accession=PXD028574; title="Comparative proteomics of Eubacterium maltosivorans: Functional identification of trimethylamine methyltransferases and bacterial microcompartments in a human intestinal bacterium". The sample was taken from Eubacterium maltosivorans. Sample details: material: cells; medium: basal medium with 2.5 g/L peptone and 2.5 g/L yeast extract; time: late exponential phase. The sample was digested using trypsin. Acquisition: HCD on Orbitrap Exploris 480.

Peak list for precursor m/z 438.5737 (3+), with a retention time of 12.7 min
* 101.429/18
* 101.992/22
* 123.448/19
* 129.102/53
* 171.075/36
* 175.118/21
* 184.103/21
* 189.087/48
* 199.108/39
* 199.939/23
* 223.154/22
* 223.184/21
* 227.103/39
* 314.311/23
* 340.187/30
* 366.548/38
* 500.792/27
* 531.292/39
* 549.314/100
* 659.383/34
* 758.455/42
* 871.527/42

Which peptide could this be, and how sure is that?
TDPELVKENIR
Chance of being right: 99%

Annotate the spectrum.
175.118 [y1], 189.087 [a2], 199.108 [int(PE-CO)], 227.103 [int(PE)], 340.187 [int(PEL)], 366.548 [y9^3+], 500.792 [y8^2+], 531.292 [y4], 549.314 [y9^2+], 659.383 [y5], 758.455 [y6], 871.527 [y7]